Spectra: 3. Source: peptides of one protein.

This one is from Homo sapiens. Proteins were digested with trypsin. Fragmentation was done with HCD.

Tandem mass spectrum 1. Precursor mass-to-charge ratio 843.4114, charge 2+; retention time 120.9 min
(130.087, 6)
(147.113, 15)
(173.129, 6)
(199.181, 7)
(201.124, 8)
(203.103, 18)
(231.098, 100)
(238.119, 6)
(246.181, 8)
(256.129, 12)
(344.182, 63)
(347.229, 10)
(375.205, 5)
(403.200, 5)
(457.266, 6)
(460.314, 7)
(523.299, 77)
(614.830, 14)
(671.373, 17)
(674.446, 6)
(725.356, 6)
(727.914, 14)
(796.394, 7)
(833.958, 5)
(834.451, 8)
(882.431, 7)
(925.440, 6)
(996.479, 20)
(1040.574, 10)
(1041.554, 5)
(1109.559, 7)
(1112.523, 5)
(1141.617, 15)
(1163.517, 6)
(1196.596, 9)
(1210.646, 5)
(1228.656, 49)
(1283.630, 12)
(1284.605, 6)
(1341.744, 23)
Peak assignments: 523.30 y5 | 725.36 y7 +SD | 796.39 y8 +A | 925.44 y9 +E | 996.48 y10 +A | 1109.56 y11 +L | 1196.60 y12 +S | 1283.63 y13 +S | 256.13 b3 +PSA | 403.20 b4 +F | 1163.52 b12 | 238.12 b3-H2O | 375.21 a4
Peptide call: PSAFSSLAEASDPGPPR (confident, 99%)

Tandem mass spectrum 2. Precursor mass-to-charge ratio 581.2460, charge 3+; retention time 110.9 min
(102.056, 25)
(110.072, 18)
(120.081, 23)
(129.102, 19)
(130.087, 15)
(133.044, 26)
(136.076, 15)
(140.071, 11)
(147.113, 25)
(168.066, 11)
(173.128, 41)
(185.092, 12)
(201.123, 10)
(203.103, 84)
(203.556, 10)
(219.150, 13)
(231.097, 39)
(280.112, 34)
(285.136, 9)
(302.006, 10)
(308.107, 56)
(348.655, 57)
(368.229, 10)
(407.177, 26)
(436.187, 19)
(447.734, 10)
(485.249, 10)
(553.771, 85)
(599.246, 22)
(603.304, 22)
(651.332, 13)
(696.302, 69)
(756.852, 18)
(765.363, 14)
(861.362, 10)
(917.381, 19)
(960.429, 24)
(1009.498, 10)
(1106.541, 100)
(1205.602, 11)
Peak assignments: 147.11 y1 +K | 436.19 y3 +C[Carbamidomethyl]E | 599.25 y4 +Y | 696.30 y5 +P | 348.66 y5²⁺ | 201.12 b2 +SL | 485.25 b4 +FH | 917.38 b8 | 129.10 y1-H2O | 130.09 y1-NH3 | 173.13 a2 | 102.06 Imm-E | 110.07 Imm-H | 120.08 Imm-F | 133.04 Imm-C(cam) | 136.08 Imm-Y
Peptide call: SLFHMEDGEPYC[Carbamidomethyl]EK (confident, 99%)

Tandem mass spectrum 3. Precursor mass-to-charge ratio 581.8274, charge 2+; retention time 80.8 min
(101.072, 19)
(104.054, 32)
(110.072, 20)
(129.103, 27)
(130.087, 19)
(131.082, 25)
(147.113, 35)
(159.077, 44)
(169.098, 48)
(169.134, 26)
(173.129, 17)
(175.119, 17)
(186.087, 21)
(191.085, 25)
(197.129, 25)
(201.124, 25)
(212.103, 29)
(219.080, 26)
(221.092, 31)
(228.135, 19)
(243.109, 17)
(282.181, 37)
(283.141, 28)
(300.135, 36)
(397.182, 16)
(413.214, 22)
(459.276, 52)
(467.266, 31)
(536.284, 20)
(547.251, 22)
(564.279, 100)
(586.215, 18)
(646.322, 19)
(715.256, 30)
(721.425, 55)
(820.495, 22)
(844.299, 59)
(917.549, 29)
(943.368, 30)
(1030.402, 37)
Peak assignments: 147.11 y1 +K | 721.43 y6 | 820.50 y7 +V | 917.55 y8 +P | 459.28 y8²⁺ | 159.08 b2 +SA | 129.10 y1-H2O | 130.09 y1-NH3 | 131.08 a2 | 101.07 Imm-Q
Peptide call: SASPVYQAVIK (confident, 99%)

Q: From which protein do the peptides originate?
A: LIM domain-binding protein 3 (LDB3, O75112).

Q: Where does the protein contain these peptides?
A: PSAFSSLAEASDPGPPR (149-165), SASPVYQAVIK (241-251), SLFHMEDGEPYCEK (646-659).

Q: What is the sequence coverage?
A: In residues: 42 of 727, or 6%.